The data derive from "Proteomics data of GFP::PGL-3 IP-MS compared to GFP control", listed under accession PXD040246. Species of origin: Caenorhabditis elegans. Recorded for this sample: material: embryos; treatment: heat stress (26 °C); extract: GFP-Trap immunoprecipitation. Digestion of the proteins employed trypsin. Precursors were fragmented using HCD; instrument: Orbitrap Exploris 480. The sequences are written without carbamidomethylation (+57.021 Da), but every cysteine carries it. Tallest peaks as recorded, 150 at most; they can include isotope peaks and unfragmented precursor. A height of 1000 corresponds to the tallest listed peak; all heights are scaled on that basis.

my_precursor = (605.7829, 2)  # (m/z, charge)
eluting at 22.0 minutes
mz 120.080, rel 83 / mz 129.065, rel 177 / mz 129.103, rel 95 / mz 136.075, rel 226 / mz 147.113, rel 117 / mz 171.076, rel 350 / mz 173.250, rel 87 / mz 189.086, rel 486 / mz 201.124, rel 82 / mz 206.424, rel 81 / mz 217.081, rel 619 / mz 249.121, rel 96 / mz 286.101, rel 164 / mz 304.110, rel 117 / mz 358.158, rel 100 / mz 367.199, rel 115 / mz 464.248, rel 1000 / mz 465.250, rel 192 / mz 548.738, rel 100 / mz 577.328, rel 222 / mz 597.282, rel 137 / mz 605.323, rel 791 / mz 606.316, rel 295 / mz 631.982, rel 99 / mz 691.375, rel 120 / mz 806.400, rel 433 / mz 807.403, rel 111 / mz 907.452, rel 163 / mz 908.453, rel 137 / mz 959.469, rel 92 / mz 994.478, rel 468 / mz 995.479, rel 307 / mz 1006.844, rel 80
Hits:
1. TDSTDNLPGYK 99%
Molecular formula: C51H79N13O21
Cleavages seen: 8 of 10
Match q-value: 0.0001
Protein's organism: Caenorhabditis elegans
Neutral mass: 1209.551 Da
Residues whose order the peaks leave open: T1-D2, G9-Y10
Peak identities:
y1	147.113
y3	367.199
y4	464.248
y5	577.328
y6	691.375
y7	806.400
y8	907.452
y9	994.478
b2	217.081
b3	304.110
y1-H2O	129.103
b3-H2O	286.101
a2	189.086
Imm-Y	136.075
y4 iso1	465.250
y7 iso1	807.403
y8 iso1	908.453
y9 iso1	995.479